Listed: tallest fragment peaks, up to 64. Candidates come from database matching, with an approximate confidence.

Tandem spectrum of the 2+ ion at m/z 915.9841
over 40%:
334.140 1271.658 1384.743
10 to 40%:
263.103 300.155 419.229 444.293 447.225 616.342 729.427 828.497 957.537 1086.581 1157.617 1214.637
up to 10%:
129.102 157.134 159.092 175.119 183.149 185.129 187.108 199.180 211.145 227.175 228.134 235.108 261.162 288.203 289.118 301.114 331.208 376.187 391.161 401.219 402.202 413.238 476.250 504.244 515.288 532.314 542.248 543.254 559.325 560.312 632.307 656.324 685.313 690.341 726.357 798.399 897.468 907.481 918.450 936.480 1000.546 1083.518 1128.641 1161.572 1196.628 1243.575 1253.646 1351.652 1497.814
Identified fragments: 175.119: y1 +R, 331.208: y3 +GV, 444.293: y4 +L, 559.325: y5 +D, 616.342: y6 +G, 729.427: y7 +L, 828.497: y8 +V, 957.537: y9 +E, 1086.581: y10 +E, 1157.617: y11 +A, 1214.637: y12 +G, 1271.658: y13 +G, 1384.743: y14 +L, 263.103: b2 +FD, 334.140: b3 +A, 447.225: b4 +I, 560.312: b5 +L, 1196.628: y12-H2O, 1253.646: y13-H2O, 235.108: a2, 419.229: a4, 532.314: a5, 157.134: int(AI-CO), 185.129: int(AI), 199.180: int(IL-CO), 227.175: int(IL), 228.134: int(LGG), 300.155: int(DAI), 413.238: int(DAIL)
Candidate sequences:
* FDAILGGAEEVLGDLGVR (high, 99%)
Modified residues: none
Molecular formula: C81H131N21O27
Calculated monoisotopic mass: 1829.9523 Da
Precursor error: +0.7 ppm
Share of listed intensity explained: 84%
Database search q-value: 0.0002
Precursor neutral mass: 1829.954 Da

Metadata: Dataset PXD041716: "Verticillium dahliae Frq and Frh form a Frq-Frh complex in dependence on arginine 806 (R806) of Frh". Sample source (organism): Verticillium dahliae JR2. Proteins were proteolysed with trypsin. Analysis was carried out on Q Exactive HF. Note that fragments of known charge are reported as if singly charged.